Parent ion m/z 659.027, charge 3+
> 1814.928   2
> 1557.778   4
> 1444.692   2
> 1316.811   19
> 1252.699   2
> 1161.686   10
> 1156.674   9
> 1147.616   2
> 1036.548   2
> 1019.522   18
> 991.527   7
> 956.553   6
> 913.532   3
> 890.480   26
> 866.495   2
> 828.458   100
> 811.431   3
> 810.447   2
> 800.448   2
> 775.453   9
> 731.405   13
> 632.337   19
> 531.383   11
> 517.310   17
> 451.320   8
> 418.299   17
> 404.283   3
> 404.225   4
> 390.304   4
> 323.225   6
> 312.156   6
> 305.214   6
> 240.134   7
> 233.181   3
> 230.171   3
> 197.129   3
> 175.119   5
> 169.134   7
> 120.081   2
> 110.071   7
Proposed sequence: IIEDDEK[TMTpro]PVDLTAGR
Probability correct: 99%
Modified residues: a TMTpro tag on K7
Theoretical neutral mass: 1974.0594 Da
Matched intensity: 48%
Bonds covered: 6 of 14
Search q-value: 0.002
Protein's organism: Rattus norvegicus
Residues the ladder does not order: I1-K7, T12-G14
Labelled peaks:
  169.134 internal PV-CO
  175.119 y1
  197.129 internal PV
  305.214 whole tag
  312.156 internal PVD
  404.225 y4
  517.310 y5
  632.337 y6
  731.405 y7
  811.431 y8-NH3
  828.458 y8
  1147.616 b7

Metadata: Sample organism: Rattus norvegicus. Recorded for this sample: material: hippocampus; time: young adult (8 weeks old at start); tmt mix: ethanol gavage and water gavage rats; fraction: 12. Peptides were generated by digestion with trypsin. The mass spectrometer used for acquisition was Q Exactive HF.